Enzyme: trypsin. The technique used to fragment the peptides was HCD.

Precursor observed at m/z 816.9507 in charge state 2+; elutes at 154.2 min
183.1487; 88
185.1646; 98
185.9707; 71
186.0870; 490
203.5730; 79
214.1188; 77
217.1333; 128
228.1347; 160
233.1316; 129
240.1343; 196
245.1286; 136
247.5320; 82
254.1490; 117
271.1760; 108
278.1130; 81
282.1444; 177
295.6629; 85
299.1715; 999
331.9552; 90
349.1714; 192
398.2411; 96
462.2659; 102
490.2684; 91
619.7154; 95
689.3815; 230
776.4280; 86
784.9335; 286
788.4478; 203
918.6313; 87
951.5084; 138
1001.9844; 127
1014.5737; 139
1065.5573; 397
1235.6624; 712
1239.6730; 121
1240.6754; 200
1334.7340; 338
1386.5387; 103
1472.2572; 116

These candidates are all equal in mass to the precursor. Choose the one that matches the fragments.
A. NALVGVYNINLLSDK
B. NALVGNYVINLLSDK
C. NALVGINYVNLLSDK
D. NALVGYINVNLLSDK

Answer: C (NALVGINYVNLLSDK).

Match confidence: very high, 99%
Assigned peaks: b(2) at 186.0870, internal-VN at 214.1188, internal-IN at 228.1347, a(3) at 271.1760, internal-NY at 278.1130, b(3)-17 at 282.1444, b(3) at 299.1715, y(3) at 349.1714, b(4) at 398.2411, internal-INYV at 490.2684, y(6) at 689.3815, y(7) at 788.4478, y(8) at 951.5084, y(9) at 1065.5573, y(11) at 1235.6624, y(12) at 1334.7340